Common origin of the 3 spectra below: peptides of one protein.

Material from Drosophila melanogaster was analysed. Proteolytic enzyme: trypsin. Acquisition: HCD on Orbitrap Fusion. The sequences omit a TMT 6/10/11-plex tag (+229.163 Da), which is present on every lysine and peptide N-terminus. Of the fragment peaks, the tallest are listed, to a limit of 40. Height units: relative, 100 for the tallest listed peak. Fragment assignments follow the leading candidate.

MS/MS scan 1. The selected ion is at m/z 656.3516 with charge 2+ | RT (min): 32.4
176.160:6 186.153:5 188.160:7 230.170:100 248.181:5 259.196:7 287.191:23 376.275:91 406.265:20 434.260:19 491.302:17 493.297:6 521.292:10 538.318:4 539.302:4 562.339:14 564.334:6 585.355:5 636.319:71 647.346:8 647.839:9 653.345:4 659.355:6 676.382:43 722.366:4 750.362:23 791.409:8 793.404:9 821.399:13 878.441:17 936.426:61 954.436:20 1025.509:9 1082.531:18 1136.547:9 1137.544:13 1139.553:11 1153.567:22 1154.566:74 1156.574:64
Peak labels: y1+ +K = 376.275; y2+ +D = 491.302; y3+ +A = 562.339; y4+ +N = 676.382; y5+ +D = 791.409; y6+ +S = 878.441; y7+ +F = 1025.509; b1+ +G = 287.191; b2+ +F = 434.260; b3+ +S = 521.292; b4+ +D = 636.319; b5+ +N = 750.362; b6+ +A = 821.399; b7+ +D = 936.426; y4-NH3+ = 659.355; a1+ = 259.196; a2+ = 406.265; a3+ = 493.297; a5+ = 722.366; a6+ = 793.404; precursor-H2O++ = 647.346; precursor-NH3++ = 647.839; cleaved tag = 230.170
Proposed peptides:
1. GFSDNADK [0.99]

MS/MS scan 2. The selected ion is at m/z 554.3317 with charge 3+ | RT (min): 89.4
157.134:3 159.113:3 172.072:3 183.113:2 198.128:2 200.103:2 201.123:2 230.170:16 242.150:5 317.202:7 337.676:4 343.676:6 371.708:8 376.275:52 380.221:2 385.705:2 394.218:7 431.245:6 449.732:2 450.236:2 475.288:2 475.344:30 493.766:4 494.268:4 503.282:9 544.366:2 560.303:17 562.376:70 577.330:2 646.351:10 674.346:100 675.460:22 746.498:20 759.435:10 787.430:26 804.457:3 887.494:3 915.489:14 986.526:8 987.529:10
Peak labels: y1+ +K = 376.275; y2+ +V = 475.344; y3+ +S = 562.376; y4+ +L = 675.460; y5+ +A = 746.498; b1+ +S = 317.202; b2+ +W = 503.282; b3+ +G = 560.303; b4+ +N = 674.346; b5+ +L = 787.430; b6+ +Q = 915.489; b7+ +A = 986.526; y3-H2O+ = 544.366; a2+ = 475.288; a4+ = 646.351; a5+ = 759.435; a6+ = 887.494; int GN = 172.072; int LS-H2O = 183.113; int QA = 200.103; int LS = 201.123; int LQ = 242.150; cleaved tag = 230.170
Proposed peptides:
1. SWGNLQALSVK [0.99]

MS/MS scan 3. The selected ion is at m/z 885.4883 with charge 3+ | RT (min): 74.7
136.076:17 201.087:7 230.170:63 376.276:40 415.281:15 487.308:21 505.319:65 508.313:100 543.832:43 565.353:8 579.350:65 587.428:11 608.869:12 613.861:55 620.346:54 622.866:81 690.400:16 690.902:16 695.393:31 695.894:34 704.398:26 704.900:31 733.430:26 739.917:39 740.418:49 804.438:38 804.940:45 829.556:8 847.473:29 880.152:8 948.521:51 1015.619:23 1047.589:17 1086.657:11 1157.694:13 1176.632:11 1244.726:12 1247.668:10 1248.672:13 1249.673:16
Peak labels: y1+ +K = 376.276; y2+ +E = 505.319; y3+ +D = 620.346; y4+ +L = 733.430; y5+ +N = 847.473; y6+ +T = 948.521; y7+ +V = 1047.589; y8+ +E = 1176.632; y9+ +A = 1247.668; b1+ +K = 587.428; b3+ +LE = 829.556; b3++ = 415.281; b5+ +AD = 1015.619; b5++ = 508.313; b6+ +A = 1086.657; b6++ = 543.832; b7+ +A = 1157.694; b7++ = 579.350; b8+ +S = 1244.726; b8++ = 622.866; b9++ +Y = 704.398; b10++ +A = 739.917; b11++ +E = 804.438; y2-H2O+ = 487.308; b8-H2O++ = 613.861; b9-H2O++ = 695.393; int EA = 201.087; imm(Y) = 136.076; cleaved tag = 230.170; b9-H2O++ 13C = 695.894; b9++ 13C = 704.900; b10++ 13C = 740.418; b11++ 13C = 804.940; y9+ 13C = 1248.672; y9+ 13C2 = 1249.673
Proposed peptides:
1. KLEADAASYAEVTNLDEK [0.99]

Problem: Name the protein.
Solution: Karst, isoform E (kst, A8JNJ6).